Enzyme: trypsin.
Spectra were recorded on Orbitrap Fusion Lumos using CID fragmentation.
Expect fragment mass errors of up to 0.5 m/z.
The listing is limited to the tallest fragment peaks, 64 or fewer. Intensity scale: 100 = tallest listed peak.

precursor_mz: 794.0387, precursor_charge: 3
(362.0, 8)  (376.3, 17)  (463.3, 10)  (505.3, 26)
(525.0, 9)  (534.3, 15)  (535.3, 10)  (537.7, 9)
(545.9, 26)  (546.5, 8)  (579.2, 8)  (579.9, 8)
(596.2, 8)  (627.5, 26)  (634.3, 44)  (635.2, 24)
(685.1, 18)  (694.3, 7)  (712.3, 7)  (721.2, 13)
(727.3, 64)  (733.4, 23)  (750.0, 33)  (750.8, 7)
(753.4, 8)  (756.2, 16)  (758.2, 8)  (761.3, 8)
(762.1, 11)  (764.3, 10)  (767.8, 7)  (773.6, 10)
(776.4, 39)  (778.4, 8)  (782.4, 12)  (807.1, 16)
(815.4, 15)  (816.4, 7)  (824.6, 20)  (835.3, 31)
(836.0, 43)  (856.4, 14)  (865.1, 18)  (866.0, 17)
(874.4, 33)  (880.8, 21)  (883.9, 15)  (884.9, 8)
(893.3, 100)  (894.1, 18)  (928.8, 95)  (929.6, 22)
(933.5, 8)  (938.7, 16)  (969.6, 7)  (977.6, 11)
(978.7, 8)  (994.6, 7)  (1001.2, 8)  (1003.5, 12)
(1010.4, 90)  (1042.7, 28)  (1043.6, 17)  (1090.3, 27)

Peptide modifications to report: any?
Modified: yes (carbamidomethylation on C3, a TMT 6/10/11-plex tag on K12 and a TMT 6/10/11-plex tag on K16).

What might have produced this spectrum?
{"NSC(cam)YADGDEDYK(tmt)VEEK(tmt)": "99%"}

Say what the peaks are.
376.3 is y1 +K(tmt); 505.3 is y2 +E; 634.3 is y3 +E; 733.4 is y4 +V; 545.9 is y5^2+ +K(tmt); 627.5 is y6^2+ +Y; 807.1 is y9^2+ +DED; 835.3 is y10^2+ +G; 893.3 is y11^2+ +D; 928.8 is y12^2+ +A; 1010.4 is y13^2+ +Y; 1090.3 is y14^2+ +C(cam); 727.3 is y14^3+; 756.2 is y15^3+ +S; 362.0 is b3 +NSC(cam); 596.2 is b5 +YA; 824.6 is b12^2+; 938.7 is b14^2+ +VE; 579.2 is b5-NH3; 694.3 is b6-NH3; 815.4 is b12-H2O^2+; 635.2 is y3 M+1

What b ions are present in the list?
b3, b5, b12 and b14.

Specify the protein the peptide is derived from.
A-kinase anchor protein 11 (AKAP11, Q9UKA4), residues 1288 to 1303.

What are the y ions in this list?
y1, y2, y3, y4, y5, y6, y9, y10, y11, y12, y13, y14 and y15.

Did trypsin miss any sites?
1, on the C-terminal side of K12.